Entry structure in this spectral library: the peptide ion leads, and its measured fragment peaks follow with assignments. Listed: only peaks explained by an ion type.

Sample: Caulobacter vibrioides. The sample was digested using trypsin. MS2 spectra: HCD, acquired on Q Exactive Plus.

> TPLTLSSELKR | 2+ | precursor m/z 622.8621
(86.097) 74 = imm L/I
(171.112) 69 = a2
(175.119) 50 = y1
(181.097) 4 = b2-H2O
(183.149) 44 = int. PL-CO
(187.144) 13 = int. LT-CO
(197.128) 4 = int. LT-H2O
(199.107) 64 = b2
(211.144) 30 = int. PL
(215.139) 13 = int. LT
(284.197) 2 = a3
(286.187) 3 = y2-NH3
(294.181) 34 = b3-H2O
(303.213) 6 = y2
(312.191) 52 = b3
(351.202) 3 = y6-H2O++
(360.205) 3 = y6++
(385.244) 4 = a4
(395.228) 22 = b4-H2O
(399.269) 2 = y3-NH3
(413.239) 22 = b4
(416.297) 12 = y3
(416.747) 4 = y7++
(425.275) 3 = int. PLTL
(458.266) 5 = y8-H2O++
(467.271) 11 = y8++
(498.328) 3 = a5
(508.312) 7 = b5-H2O
(514.807) 5 = y9-H2O++
(523.813) 11 = y9++
(526.324) 3 = b5
(545.341) 6 = y4
(563.334) 16 = y10-H2O++
(572.339) 43 = y10++
(613.858) 14 = precursor-H2O++
(632.371) 23 = y5
(701.392) 3 = y6-H2O
(702.379) 3 = y6-NH3
(719.403) 83 = y6
(814.474) 2 = y7-H2O
(815.462) 2 = y7-NH3
(832.487) 66 = y7
(915.523) 5 = y8-H2O
(916.513) 5 = y8-NH3
(933.534) 100 = y8
(1028.608) 4 = y9-H2O
(1046.618) 45 = y9
(1143.671) 4 = y10
Confidence: almost certain, 99%

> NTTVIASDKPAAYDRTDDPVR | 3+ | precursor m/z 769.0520
(173.128) 6 = int. TV-CO
(175.119) 20 = y1
(188.103) 8 = a2
(201.123) 5 = int. TV
(216.098) 37 = b2
(299.135) 42 = b3-H2O
(317.146) 4 = b3
(371.240) 100 = y3
(398.205) 40 = b4-H2O
(416.216) 5 = b4
(429.723) 4 = y7++
(486.264) 14 = y4
(688.337) 6 = y12++
(697.357) 5 = y19+++
(752.380) 32 = y13++
(853.407) 21 = y15++
(888.925) 55 = y16++
(945.472) 41 = y17++
(995.005) 22 = y18++
(1045.533) 7 = y19++
Confidence: almost certain, 99%

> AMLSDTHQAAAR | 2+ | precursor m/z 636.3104
(104.053) 6 = imm M
(110.072) 10 = imm H
(158.092) 3 = y1-NH3
(173.128) 4 = int. LS-CO
(175.090) 83 = a2
(175.118) 19 = y1
(201.123) 8 = int. LS
(203.085) 100 = b2
(217.137) 10 = int. ML-CO
(229.129) 3 = y2-NH3
(239.114) 5 = int. TH
(245.131) 4 = int. ML
(246.156) 9 = y2
(266.125) 8 = int. HQ
(304.112) 3 = int. SDT
(316.172) 10 = b3
(317.194) 11 = y3
(327.177) 15 = y6++
(332.163) 2 = int. MLS
(337.162) 2 = int. HQA
(377.701) 19 = y7++
(388.230) 26 = y4
(403.201) 3 = b4
(408.199) 3 = int. HQAA
(417.197) 2 = int. LSDT
(435.214) 9 = y8++
(441.172) 2 = int. SDTH
(469.725) 7 = y9-H2O++
(478.730) 39 = y9++
(499.262) 4 = y5-NH3
(516.289) 31 = y5
(526.266) 11 = y10-H2O++
(535.272) 42 = y10++
(591.787) 3 = y11-H2O++
(600.792) 14 = y11++
(627.305) 7 = precursor-H2O++
(653.347) 32 = y6
(728.339) 3 = a7
(737.372) 2 = y7-NH3
(754.394) 34 = y7
(756.331) 2 = b7
(852.402) 2 = y8-NH3
(869.421) 28 = y8
(884.392) 3 = b8
(938.442) 6 = y9-H2O
(939.433) 5 = y9-NH3
(955.433) 2 = b9
(956.453) 74 = y9
(1026.467) 2 = b10
(1051.524) 3 = y10-H2O
(1069.538) 39 = y10
Confidence: almost certain, 99%

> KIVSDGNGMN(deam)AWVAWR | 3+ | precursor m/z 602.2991
(159.092) 94 = imm W
(172.072) 6 = int. GN
(175.119) 43 = y1
(258.123) 8 = int. AW
(258.161) 19 = int. WV-CO
(286.155) 7 = int. WV
(341.254) 18 = b3
(344.171) 9 = y2-NH3
(350.681) 11 = y5-NH3++
(357.191) 7 = int. AWV
(359.198) 5 = y5++
(361.199) 17 = y2
(373.150) 8 = int. N(deam)AW
(374.128) 5 = int. SDGN
(377.688) 3 = b8-NH3++
(386.205) 9 = b8++
(415.209) 8 = y3-NH3
(432.235) 74 = y3
(531.303) 94 = y4
(543.311) 6 = b5
(600.337) 8 = b6
(717.383) 100 = y5
(743.400) 6 = a8
(753.387) 9 = b8-H2O
(754.374) 10 = b8-NH3
(771.401) 34 = b8
(788.418) 23 = y6
(886.421) 10 = y7-NH3
(902.444) 10 = b9
(903.446) 85 = y7
(1017.470) 6 = b10
(1088.511) 11 = b11
Confidence: almost certain, 99%

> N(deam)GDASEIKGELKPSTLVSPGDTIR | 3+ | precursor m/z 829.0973
(175.119) 9 = y1
(185.093) 7 = int. PS
(242.187) 5 = int. IK
(268.128) 11 = int. PST-H2O
(286.141) 8 = int. PST
(288.083) 30 = b3
(331.128) 6 = a4
(359.119) 19 = b4
(389.250) 19 = y3
(399.225) 9 = int. PSTL
(428.252) 7 = int. EIKG
(446.153) 6 = b5
(557.181) 9 = b6-H2O
(575.193) 10 = b6
(621.840) 25 = y12++
(658.352) 53 = y6
(688.284) 6 = b7
(745.382) 100 = y7
(844.451) 66 = y8
(899.498) 11 = y17++
(956.046) 8 = y18++
(957.540) 27 = y9
(1002.441) 9 = b10
(1058.579) 21 = y10
(1115.520) 23 = b11
(1145.619) 20 = y11
(1242.673) 70 = y12
Confidence: almost certain, 98%